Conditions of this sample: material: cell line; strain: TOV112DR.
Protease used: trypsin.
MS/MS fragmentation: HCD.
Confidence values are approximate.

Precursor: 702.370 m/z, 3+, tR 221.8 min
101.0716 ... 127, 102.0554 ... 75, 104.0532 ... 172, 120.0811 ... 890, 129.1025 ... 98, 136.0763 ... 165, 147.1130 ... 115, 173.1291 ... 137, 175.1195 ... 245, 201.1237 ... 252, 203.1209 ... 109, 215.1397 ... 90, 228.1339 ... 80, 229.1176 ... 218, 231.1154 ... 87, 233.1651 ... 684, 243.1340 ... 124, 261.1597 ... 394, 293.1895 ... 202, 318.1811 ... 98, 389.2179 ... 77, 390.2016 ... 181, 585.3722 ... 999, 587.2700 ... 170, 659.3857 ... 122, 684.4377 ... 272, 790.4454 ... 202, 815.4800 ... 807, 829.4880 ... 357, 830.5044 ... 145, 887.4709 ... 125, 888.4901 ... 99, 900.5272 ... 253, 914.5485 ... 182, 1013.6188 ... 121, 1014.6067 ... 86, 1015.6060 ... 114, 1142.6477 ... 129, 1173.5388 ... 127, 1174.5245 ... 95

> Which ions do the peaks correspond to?
mz,ion
101.0716,immonium Q
104.0532,immonium M
120.0811,immonium F
173.1291,internal TV-CO
175.1195,y1
201.1237,internal TV
203.1209,internal VM-CO
228.1339,internal GAV
231.1154,internal VM
233.1651,a2
261.1597,b2
293.1895,y5 2+
318.1811,b3
389.2179,b4
585.3722,y5
684.4377,y6
815.4800,y7
914.5485,y8
1015.6060,y9
1173.5388,b11-H2O
1174.5245,b11-NH3

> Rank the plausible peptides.
FIGAVNNMDQTVMVPSLLR
Chance of being right: 99%

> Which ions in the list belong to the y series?
y1, y5, y6, y7, y8 and y9.